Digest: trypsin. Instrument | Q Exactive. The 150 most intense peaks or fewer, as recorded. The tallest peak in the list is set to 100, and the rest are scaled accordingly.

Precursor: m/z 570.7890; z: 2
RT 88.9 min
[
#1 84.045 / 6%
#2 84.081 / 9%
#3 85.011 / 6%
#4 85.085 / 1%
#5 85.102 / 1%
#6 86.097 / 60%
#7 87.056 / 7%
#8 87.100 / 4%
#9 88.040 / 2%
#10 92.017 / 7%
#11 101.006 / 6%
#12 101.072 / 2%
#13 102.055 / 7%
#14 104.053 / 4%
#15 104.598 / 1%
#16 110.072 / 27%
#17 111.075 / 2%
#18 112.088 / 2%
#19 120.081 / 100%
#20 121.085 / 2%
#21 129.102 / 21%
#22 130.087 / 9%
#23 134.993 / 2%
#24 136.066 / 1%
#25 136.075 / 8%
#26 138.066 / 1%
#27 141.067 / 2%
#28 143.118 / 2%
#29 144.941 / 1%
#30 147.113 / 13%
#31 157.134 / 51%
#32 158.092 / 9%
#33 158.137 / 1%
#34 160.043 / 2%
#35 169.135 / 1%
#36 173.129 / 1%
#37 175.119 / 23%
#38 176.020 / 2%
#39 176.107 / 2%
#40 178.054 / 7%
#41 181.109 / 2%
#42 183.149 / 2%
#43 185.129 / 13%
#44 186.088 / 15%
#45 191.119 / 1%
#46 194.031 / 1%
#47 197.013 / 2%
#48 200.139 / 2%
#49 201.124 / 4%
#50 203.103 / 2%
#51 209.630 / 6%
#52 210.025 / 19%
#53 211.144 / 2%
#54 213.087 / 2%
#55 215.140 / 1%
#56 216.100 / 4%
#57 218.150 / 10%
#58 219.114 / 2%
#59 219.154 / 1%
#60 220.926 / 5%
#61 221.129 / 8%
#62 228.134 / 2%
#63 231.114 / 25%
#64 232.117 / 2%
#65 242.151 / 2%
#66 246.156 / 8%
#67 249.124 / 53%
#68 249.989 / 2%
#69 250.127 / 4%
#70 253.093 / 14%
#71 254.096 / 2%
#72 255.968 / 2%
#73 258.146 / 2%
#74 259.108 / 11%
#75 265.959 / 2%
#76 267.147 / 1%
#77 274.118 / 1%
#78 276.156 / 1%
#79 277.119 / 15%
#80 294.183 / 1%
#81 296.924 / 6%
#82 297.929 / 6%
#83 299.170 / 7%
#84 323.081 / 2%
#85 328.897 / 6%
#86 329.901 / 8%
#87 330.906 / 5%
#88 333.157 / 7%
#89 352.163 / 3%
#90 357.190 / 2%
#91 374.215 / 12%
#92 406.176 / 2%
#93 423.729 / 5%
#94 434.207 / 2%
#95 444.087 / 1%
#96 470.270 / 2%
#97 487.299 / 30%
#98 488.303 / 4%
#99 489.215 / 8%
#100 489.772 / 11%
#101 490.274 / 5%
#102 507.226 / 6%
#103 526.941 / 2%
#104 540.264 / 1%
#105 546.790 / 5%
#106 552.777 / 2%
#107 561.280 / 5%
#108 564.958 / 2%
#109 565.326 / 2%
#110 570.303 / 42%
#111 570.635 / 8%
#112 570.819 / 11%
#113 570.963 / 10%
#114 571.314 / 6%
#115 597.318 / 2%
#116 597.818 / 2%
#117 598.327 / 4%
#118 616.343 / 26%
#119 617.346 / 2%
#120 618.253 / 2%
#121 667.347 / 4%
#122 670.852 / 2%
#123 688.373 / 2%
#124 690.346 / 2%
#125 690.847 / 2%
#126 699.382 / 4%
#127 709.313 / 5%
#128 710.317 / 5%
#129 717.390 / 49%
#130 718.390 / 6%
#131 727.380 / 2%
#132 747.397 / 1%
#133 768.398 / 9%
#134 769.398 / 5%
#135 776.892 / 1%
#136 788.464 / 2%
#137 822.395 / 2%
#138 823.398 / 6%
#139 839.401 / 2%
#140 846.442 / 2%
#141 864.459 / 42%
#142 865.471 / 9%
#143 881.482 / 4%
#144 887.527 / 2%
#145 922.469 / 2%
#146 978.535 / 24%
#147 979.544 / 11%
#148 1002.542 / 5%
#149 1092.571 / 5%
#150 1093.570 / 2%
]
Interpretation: EFFTELQAR (confidence 99%)
Mods: none
Share of listed intensity explained: 43%
Measured neutral mass: 1139.563 Da
Stretches of unproven order: E1-F2
What each peak is:
84.045  immonium E-H2O
86.097  immonium L/I
87.100  immonium L/I isotope
101.072  immonium Q
102.055  a1
112.088  immonium R-NH3
120.081  immonium F
121.085  immonium F isotope
158.092  y1-NH3
175.119  y1
242.151  int. LQ
246.156  y2
249.124  a2
250.127  a2 isotope
259.108  b2-H2O
277.119  b2
357.190  y3-NH3
374.215  y3
406.176  b3-H2O
423.729  y7-H2O^2+
470.270  y4-NH3
487.299  y4
488.303  y4 isotope
507.226  b4-H2O
598.327  y5-H2O
616.343  y5
617.346  y5 isotope
699.382  y6-H2O
717.390  y6
718.390  y6 isotope
846.442  y7-H2O
864.459  y7